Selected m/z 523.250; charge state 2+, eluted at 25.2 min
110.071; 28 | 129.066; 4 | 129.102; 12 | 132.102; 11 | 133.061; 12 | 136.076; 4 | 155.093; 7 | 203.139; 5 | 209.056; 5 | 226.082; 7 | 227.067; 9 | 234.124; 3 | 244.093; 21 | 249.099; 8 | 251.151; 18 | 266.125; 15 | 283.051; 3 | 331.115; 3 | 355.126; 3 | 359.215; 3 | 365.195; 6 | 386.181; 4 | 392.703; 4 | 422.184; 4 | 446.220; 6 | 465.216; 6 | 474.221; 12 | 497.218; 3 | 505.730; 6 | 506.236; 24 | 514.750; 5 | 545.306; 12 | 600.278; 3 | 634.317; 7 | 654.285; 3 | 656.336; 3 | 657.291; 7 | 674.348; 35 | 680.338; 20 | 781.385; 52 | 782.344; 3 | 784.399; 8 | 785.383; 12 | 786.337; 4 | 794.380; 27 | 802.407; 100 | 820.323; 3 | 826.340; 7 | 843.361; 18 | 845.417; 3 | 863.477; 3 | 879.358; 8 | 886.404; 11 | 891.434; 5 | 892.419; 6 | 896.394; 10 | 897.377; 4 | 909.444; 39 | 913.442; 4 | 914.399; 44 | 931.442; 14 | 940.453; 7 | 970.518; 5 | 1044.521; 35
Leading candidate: DQQEREGAL, near certain, 99%
Intensity explained: 44%; Bond coverage: 7 of 8; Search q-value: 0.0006; Protein: Hsp70-binding protein 1 (HSPBP1, Q9NZL4); Residues: 116-124; Organism: Homo sapiens
Interpreted peaks: 802.407 (y7), 914.399 (b8), 674.348 (y6), 244.093 (b2), 843.361 (b7), 545.306 (y5), 785.383 (y7-NH3), 886.404 (a8), 132.102 (y1), 896.394 (b8-H2O), 227.067 (b2-NH3), 784.399 (y7-H2O), 226.082 (b2-H2O), 657.291 (b5), 826.340 (b7-NH3), 203.139 (y2), 913.442 (y8-NH3), 422.184 (b7^2+), 897.377 (b8-NH3), 786.337 (b6), 392.703 (y7-H2O^2+), 129.066 (int GA), 656.336 (y6-H2O), 355.126 (b3-NH3)

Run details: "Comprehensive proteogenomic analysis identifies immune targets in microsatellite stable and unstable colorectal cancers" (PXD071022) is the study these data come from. The sample was taken from Homo sapiens. Sample details: material: primary tumor tissue (colon); clinical group: colorectal adenocarcinoma; extract: HLA class I peptides (W6/32 immunoprecipitation). Data were acquired on peptides that had not been treated with a protease. Instrument for these spectra: Orbitrap Ascend.